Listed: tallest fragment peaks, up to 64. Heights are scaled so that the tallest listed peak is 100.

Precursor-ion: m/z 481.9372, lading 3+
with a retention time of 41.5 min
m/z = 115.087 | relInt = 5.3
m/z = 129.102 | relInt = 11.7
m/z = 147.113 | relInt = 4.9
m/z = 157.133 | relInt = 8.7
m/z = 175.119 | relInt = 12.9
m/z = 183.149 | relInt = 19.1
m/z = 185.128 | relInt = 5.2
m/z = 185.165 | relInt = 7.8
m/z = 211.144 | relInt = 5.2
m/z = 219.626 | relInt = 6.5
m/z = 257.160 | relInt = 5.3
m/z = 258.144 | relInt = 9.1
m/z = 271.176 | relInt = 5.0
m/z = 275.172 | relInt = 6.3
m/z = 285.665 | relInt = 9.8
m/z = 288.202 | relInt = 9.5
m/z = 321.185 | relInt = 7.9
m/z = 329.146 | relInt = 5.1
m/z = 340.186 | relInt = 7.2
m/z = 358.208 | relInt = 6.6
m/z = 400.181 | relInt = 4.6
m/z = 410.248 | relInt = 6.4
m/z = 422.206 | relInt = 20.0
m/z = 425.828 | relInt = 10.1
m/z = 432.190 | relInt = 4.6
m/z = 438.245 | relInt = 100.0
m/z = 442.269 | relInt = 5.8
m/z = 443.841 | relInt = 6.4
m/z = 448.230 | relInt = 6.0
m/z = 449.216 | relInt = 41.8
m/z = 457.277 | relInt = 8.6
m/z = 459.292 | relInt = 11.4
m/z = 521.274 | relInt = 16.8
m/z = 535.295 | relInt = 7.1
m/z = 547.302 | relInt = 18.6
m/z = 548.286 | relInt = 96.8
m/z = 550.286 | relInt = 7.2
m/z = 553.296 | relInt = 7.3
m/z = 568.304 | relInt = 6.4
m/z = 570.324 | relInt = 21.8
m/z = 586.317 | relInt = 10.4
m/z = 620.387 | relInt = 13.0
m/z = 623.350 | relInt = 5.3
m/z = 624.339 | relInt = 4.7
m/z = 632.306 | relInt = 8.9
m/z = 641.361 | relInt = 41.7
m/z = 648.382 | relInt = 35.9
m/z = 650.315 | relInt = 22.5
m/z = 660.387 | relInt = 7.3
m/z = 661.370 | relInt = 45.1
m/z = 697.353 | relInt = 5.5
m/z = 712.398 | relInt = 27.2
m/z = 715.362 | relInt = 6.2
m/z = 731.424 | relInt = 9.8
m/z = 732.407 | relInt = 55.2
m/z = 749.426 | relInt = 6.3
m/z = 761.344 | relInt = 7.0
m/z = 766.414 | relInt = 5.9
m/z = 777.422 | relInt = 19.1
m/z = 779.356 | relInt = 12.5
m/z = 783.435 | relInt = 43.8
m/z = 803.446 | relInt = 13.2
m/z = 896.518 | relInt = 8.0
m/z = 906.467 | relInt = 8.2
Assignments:
m/z 175.119: y1 +R
m/z 288.202: y2 +L
m/z 448.230: y3 +C(+57.02)
m/z 547.302: y4 +V
m/z 660.387: y5 +I
m/z 731.424: y6 +A
m/z 442.269: b4
m/z 570.324: b5 +Q
m/z 285.665: b5²⁺
m/z 641.361: b6 +A
m/z 321.185: b6²⁺
m/z 712.398: b7 +A
m/z 783.435: b8 +A
m/z 896.518: b9 +I
m/z 271.176: y2-NH3
m/z 553.296: b5-NH3
m/z 623.350: b6-H2O
m/z 624.339: b6-NH3
m/z 766.414: b8-NH3
m/z 329.146: AEQ internal
m/z 400.181: AEQA internal
Best hit: KLAEQAAAIVC(+57.02)LR via the M+1 peak
Confidence: 90%
Elemental formula: C62H111N19O18S; Share of listed intensity explained: 27%; From protein: tRNA-dihydrouridine(20) synthase [NAD(P)+]-like (DUS2, Q9NX74); Position in protein: 420-432; Neutral mass: 1442.790 Da (M+1 peak)
Another precursor seems to contribute: EGLRPLEEVM(+15.99)QK [z=3] - y1 147.113, y2 275.172, y3 422.206, y4 521.274, y5 650.315, y6 779.356

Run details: This one is from Homo sapiens. Protease used: trypsin. Spectra were acquired by HCD fragmentation.